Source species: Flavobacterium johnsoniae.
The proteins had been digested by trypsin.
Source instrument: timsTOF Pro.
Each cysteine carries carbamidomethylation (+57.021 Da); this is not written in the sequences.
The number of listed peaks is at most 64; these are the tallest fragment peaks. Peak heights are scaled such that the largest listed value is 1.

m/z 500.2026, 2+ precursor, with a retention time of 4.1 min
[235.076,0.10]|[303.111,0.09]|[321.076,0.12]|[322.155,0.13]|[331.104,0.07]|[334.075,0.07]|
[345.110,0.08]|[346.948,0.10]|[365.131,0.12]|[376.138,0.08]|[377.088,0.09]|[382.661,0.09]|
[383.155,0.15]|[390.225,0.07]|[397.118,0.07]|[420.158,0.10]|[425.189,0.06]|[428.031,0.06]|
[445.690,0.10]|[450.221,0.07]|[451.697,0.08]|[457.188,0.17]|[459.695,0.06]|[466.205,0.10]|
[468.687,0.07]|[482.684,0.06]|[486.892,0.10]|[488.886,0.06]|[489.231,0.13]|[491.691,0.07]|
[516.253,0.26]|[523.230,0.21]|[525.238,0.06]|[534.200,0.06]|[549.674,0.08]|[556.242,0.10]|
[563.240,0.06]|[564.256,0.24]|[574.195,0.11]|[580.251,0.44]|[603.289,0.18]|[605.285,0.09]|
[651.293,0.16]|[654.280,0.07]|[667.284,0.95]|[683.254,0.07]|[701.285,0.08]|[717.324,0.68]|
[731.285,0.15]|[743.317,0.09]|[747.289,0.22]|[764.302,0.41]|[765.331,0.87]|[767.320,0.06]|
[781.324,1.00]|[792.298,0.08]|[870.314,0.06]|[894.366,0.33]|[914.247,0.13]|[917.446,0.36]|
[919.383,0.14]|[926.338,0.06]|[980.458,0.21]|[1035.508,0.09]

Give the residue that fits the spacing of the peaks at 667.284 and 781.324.
The gap equals 114.040 and corresponds to asparagine (N), which has a residue mass of 114.043.

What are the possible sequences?
SMNSGGGSM[+15.9949]R (0.99)

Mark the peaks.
{"322.155": "y2", "466.205": "y4", "523.230": "y5", "580.251": "y6", "667.284": "y7", "781.324": "y8", "420.158": "b4", "534.200": "b6", "516.253": "y6-CH4SO", "603.289": "y7-CH4SO", "717.324": "y8-CH4SO", "764.302": "y8-NH3", "894.366": "y9-H2O", "574.195": "b7-NH3", "491.691": "prec-NH3++"}

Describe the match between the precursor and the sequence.
The expected m/z is 500.2028, making the error -0.3 ppm.